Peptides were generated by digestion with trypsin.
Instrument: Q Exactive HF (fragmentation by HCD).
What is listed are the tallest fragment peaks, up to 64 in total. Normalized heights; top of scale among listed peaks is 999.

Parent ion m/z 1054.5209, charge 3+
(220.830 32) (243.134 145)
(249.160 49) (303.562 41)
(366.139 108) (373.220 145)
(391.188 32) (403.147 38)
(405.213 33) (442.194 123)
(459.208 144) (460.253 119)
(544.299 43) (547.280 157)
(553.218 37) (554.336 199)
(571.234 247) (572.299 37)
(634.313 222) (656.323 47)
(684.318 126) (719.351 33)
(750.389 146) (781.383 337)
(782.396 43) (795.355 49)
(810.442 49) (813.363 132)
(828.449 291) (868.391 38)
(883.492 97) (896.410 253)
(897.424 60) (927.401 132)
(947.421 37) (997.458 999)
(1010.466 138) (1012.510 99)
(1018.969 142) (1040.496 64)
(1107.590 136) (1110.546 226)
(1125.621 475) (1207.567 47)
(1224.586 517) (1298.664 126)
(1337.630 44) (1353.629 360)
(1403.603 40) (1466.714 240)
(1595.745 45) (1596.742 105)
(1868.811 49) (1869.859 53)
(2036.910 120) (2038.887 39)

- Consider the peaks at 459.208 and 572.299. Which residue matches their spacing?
  Here the gap is 113.091, a match for leucine or isoleucine (L/I) with its residue mass of 113.084.

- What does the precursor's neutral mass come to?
  A neutral mass of 3160.541 Da follows from (m/z − 1.00728) × 3.

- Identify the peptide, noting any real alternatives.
  IETDIKQPTVPASGEELENITDFSSSPTR, 99%

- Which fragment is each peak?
  b2	243.134
y3	373.220
internal SGEE	403.147
internal PASGE	442.194
b4	459.208
y4	460.253
a5	544.299
y5	547.280
internal PASGEE	571.234
b5	572.299
y6	634.313
y7	781.383
b7-H2O	810.442
b7	828.449
y8	896.410
y9	997.458
y19-NH3++	1010.466
y19++	1018.969
b10-H2O	1107.590
y10	1110.546
b10	1125.621
y11-NH3	1207.567
y11	1224.586
y12	1353.629
y13	1466.714
y14	1595.745

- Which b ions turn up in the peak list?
  b2, b4, b5, b7 and b10.

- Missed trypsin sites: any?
  1, after K6.

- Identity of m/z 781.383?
  m/z 781.383: y7, the last 7 residues (FSSSPTR), charge 1+.